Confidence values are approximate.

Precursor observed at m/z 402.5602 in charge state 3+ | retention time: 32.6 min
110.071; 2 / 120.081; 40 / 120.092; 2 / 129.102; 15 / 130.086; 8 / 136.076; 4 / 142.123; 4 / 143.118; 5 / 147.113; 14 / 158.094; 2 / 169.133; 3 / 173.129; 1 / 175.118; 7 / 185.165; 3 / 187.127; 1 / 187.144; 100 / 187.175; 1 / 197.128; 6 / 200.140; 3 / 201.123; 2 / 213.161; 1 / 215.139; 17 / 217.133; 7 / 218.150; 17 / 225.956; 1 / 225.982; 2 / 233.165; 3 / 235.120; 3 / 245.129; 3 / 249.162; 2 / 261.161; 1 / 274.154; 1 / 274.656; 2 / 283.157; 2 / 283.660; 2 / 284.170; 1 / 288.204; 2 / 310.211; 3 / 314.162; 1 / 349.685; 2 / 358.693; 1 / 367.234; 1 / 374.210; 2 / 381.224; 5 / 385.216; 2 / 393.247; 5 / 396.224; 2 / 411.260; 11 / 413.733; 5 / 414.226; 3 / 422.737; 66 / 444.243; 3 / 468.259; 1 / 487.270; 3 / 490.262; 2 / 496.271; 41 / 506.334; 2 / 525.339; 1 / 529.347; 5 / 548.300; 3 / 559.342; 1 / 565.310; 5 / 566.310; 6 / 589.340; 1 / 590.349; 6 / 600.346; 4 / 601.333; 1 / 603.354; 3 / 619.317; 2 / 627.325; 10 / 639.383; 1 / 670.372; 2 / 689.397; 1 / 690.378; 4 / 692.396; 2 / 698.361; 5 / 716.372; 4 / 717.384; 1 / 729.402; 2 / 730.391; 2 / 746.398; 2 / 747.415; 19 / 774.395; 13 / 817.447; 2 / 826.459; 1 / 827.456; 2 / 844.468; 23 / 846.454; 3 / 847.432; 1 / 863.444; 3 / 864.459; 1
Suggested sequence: TIFPFRPEAK
Confidence in the match: very high, 99%
Modifications: none | Error: -1.4 ppm | Explained intensity: 72% | Cleavages seen: 7 of 9 | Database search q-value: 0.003 | Specificity: one end was not made by the enzyme | Stretches of unproven order: T1-I2, P7-E8
Marked peaks: {"187.144": "a2", "422.737": "y7(2+)", "496.271": "y8(2+)", "120.081": "imm(F)", "844.468": "y7", "747.415": "y6", "218.150": "y2", "215.139": "b2", "129.102": "y1-H2O", "147.113": "y1", "627.325": "internal PFRPE", "130.086": "y1-NH3", "217.133": "internal FP-CO", "197.128": "b2-H2O", "698.361": "internal PFRPEA", "413.733": "y7-H2O(2+)", "600.346": "y5", "233.165": "internal IF-CO", "245.129": "internal FP", "487.270": "y8-H2O(2+)", "444.243": "y4", "200.140": "y2-H2O", "414.226": "y7-NH3(2+)", "548.300": "internal FPFR", "201.123": "y2-NH3", "374.210": "y6(2+)", "729.402": "y6-H2O", "730.391": "y6-NH3", "827.456": "y7-H2O iso1", "826.459": "y7-H2O", "261.161": "internal IF"}

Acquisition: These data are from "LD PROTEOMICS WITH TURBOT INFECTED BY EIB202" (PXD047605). Material from Scophthalmus maximus was analysed. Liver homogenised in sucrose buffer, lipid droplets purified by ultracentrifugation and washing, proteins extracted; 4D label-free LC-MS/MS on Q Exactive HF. The protein sample was treated with trypsin for digestion. The measurements used Q Exactive HF as the mass spectrometer and HCD for fragmentation.